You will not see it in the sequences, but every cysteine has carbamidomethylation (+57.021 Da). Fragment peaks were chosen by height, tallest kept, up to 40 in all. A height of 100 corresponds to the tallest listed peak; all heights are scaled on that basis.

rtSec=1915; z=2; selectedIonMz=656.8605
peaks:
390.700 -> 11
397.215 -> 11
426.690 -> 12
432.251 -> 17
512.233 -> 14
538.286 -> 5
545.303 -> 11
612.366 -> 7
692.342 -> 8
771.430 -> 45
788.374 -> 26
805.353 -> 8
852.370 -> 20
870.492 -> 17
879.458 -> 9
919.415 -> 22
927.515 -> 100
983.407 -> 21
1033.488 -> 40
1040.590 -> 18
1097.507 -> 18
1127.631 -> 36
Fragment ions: 432.25 y4 | 512.23 internal-PEGID | 771.43 y7 | 870.49 y8 | 927.52 y9 | 1040.59 y10 | 1127.63 y11
Leading candidate: GQSIGVIPEGIDK, probability 98%
PTMs: none
Calculated monoisotopic mass: 1311.7034 Da
Mass error: +2.3 ppm
Bond coverage: 6 of 12
Peptide ends: one end was not made by the enzyme

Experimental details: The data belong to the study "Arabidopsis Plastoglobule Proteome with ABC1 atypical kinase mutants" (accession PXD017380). Organism(s): Arabidopsis thaliana. Conditions of this sample: strain: Col-0; time: 2.5 weeks growth; medium: soil, 16 hour photoperiod. The digestion used trypsin. For these measurements the instrument was Q Exactive.